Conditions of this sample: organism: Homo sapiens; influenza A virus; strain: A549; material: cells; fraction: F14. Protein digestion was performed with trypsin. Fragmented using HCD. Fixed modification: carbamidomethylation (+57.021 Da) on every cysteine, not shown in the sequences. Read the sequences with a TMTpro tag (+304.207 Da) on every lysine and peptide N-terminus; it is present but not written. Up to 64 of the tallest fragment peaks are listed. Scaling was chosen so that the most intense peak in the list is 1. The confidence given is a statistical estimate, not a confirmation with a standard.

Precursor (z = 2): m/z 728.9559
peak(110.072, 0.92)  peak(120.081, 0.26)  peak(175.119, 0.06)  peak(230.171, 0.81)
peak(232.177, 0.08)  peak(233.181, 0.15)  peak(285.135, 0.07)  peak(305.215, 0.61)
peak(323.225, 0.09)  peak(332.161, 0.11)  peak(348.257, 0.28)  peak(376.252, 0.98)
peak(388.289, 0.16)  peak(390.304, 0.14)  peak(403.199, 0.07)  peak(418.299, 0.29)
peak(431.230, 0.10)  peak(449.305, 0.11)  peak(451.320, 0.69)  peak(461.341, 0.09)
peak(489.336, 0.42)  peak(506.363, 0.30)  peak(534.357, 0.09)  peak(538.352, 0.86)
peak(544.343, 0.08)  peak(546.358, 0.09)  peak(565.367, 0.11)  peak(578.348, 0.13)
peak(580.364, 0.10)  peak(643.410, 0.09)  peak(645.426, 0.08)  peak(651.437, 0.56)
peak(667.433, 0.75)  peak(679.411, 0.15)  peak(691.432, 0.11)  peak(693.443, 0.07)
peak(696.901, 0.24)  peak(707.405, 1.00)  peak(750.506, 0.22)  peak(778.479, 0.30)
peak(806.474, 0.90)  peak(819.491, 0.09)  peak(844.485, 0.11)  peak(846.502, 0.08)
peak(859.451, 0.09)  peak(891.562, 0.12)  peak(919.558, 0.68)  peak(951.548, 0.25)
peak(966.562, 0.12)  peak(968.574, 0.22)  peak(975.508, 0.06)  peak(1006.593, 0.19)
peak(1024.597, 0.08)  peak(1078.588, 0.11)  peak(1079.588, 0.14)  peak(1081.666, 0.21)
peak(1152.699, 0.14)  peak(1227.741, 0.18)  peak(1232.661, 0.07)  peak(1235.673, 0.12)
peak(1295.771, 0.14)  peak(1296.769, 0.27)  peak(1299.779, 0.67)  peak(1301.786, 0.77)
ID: ALW[Dioxidation]VISK
Confidence: strong
Modified residues: dioxidation on W3 | Molecular formula: C56[13C]14H115N11[15N]4O17 | Species: Homo sapiens | Precursor neutral mass: 1455.897 Da | Order not fixed by the main ion series: none
Fragment annotation: 451.32 = y(1) | 538.35 = y(2) | 651.44 = y(3) | 750.51 = y(4) | 968.57 = y(5) | 1081.67 = y(6) | 376.25 = b(1) | 489.34 = b(2) | 707.41 = b(3) | 806.47 = b(4) | 919.56 = b(5) | 1006.59 = b(6) | 951.55 = y(5)-NH3 | 348.26 = a(1) | 461.34 = a(2) | 679.41 = a(3) | 778.48 = a(4) | 891.56 = a(5) | 332.16 = LW[Dioxidation] internal | 431.23 = LW[Dioxidation]V internal | 305.22 = intact tag